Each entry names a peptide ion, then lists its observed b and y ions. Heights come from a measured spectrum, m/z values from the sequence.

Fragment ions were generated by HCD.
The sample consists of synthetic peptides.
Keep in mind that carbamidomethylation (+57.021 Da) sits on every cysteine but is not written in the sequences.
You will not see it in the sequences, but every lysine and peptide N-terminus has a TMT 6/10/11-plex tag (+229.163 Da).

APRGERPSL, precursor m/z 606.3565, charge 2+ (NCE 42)
132.102: 25 = y1
219.134: 150 = y2
301.207: 999 = b1
306.195: 25 = b4++
316.187: 450 = y3
370.716: 175 = b5++
398.260: 50 = b2
448.767: 575 = b6++
456.257: 250 = y8++
472.288: 200 = y4
497.293: 100 = b7++
540.809: 350 = b8++
554.361: 100 = b3
601.330: 25 = y5
658.352: 175 = y6
740.425: 300 = b5
911.506: 125 = y8

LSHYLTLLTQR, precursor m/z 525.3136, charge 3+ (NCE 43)
175.119: 679 = y1
284.176: 474 = b3++
303.178: 72 = y2
343.254: 391 = b1
365.708: 196 = b4++
404.225: 165 = y3
422.250: 41 = b5++
430.286: 814 = b2
472.774: 10 = b6++
517.309: 258 = y4
567.345: 999 = b3
630.393: 216 = y5
730.409: 93 = b4
731.441: 433 = y6
844.525: 216 = y7
1007.588: 21 = y8

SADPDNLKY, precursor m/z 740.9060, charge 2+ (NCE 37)
317.202: 110 = b1
388.239: 90 = b2
503.266: 999 = b3
539.339: 160 = y2
650.369: 80 = b8++
652.423: 60 = y3
715.346: 210 = b5
766.466: 220 = y4
829.389: 120 = b6
881.493: 30 = y5
942.473: 80 = b7
978.546: 609 = y6
1093.573: 40 = y7
1164.610: 30 = y8

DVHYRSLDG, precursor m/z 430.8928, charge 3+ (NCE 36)
191.066: 90 = y2
291.166: 130 = b3++
345.197: 999 = b1
424.206: 180 = y7++
444.266: 549 = b2
450.748: 140 = b5++
473.741: 50 = y8++
494.264: 120 = b6++
547.283: 120 = y5
550.806: 60 = b7++
581.324: 120 = b3
608.320: 100 = b8++
710.347: 490 = y6
744.388: 20 = b4
847.406: 50 = y7

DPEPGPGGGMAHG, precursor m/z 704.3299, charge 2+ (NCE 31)
213.098: 999 = y2
284.135: 280 = y3
345.197: 789 = b1
415.176: 70 = y4
472.197: 70 = y5
529.219: 70 = y6
571.292: 809 = b3
586.240: 30 = y7
666.814: 450 = b12++
668.345: 40 = b4
683.293: 130 = y8
725.367: 200 = b5
740.314: 50 = y9
837.367: 549 = y10
879.441: 110 = b7
936.462: 60 = b8
993.484: 230 = b9
1063.463: 310 = y12
1124.524: 340 = b10
1195.562: 749 = b11

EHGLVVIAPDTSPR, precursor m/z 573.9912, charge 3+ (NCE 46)
175.119: 110 = y1
248.639: 549 = b2++
272.172: 150 = y2
277.150: 799 = b3++
333.692: 519 = b4++
336.669: 50 = y6++
359.213: 310 = b1
383.226: 170 = b5++
460.251: 639 = y4
496.272: 180 = b2
553.293: 999 = b3
575.278: 150 = y5
666.377: 559 = b4
672.331: 230 = y6
743.368: 120 = y7
765.446: 190 = b5
856.452: 80 = y8
864.514: 40 = b6
955.521: 30 = y9

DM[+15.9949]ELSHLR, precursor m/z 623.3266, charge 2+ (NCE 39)
175.119: 999 = y1
288.203: 110 = y2
345.197: 390 = b1
425.262: 90 = y3
479.729: 70 = b6++
492.233: 30 = b2
512.294: 90 = y4
536.271: 30 = b7++
621.275: 90 = b3
625.378: 250 = y5
734.359: 90 = b4
754.421: 140 = y6
821.391: 140 = b5
901.456: 30 = y7
958.450: 60 = b6
1071.534: 30 = b7

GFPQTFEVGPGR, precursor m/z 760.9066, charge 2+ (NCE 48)
175.119: 300 = y1
232.140: 30 = y2
287.192: 999 = b1
329.193: 130 = y3
386.215: 240 = y4
434.260: 729 = b2
485.283: 240 = y5
531.313: 30 = b3
614.326: 40 = y6
659.371: 190 = b4
760.419: 90 = b5
761.394: 50 = y7
862.442: 30 = y8
907.488: 20 = b6
1036.530: 20 = b7
1087.553: 30 = y10

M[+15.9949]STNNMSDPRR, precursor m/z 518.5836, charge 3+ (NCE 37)
175.119: 140 = y1
214.640: 999 = y3++
377.206: 20 = b1
381.190: 10 = y6++
428.273: 180 = y3
438.211: 10 = y7++
464.238: 20 = b2
495.233: 20 = y8++
545.757: 80 = y9++
565.285: 20 = b3
589.273: 60 = y10++
630.332: 40 = y5
679.328: 40 = b4
793.371: 50 = b5
1126.471: 50 = b8

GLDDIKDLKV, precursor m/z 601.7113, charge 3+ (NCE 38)
287.192: 143 = b1
400.276: 238 = b2
475.344: 190 = y2
515.303: 619 = b3
550.839: 95 = b6++
587.402: 904 = y6++
588.428: 999 = y3
608.353: 666 = b7++
630.330: 999 = b4
644.916: 333 = y7++
664.895: 48 = b8++
702.429: 95 = y8++
703.455: 190 = y4
743.414: 48 = b5

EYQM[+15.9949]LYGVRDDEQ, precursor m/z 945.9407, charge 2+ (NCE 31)
147.076: 130 = y1
359.213: 999 = b1
506.173: 37 = y4
522.276: 444 = b2
650.335: 611 = b3
662.274: 185 = y5
693.358: 111 = b9++
750.871: 259 = b10++
761.342: 92 = y6
797.370: 204 = b4
808.385: 906 = b11++
818.364: 351 = y7
872.906: 407 = b12++
910.454: 204 = b5
981.427: 259 = y8
1073.517: 148 = b6
1094.511: 204 = y9
1130.539: 74 = b7
1229.607: 55 = b8
1241.547: 37 = y10
1532.669: 37 = y12

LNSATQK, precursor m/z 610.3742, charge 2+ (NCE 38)
343.254: 609 = b1
376.276: 999 = y1
457.297: 569 = b2
504.334: 260 = y2
544.329: 350 = b3
605.382: 480 = y3
615.366: 340 = b4
676.419: 470 = y4
716.414: 370 = b5
763.451: 380 = y5
877.494: 899 = y6

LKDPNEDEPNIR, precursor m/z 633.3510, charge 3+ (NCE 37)
175.119: 90 = y1
288.203: 10 = y2
343.254: 40 = b1
350.760: 20 = b2++
408.273: 999 = b3++
499.299: 220 = y4
513.821: 40 = b5++
578.342: 30 = b6++
628.341: 210 = y5
635.856: 200 = b7++
700.377: 140 = b8++
743.368: 40 = y6
748.904: 10 = b9++
778.399: 20 = y11++
805.925: 60 = b10++
815.539: 30 = b3
862.467: 40 = b11++
986.454: 10 = y8
1083.506: 380 = y9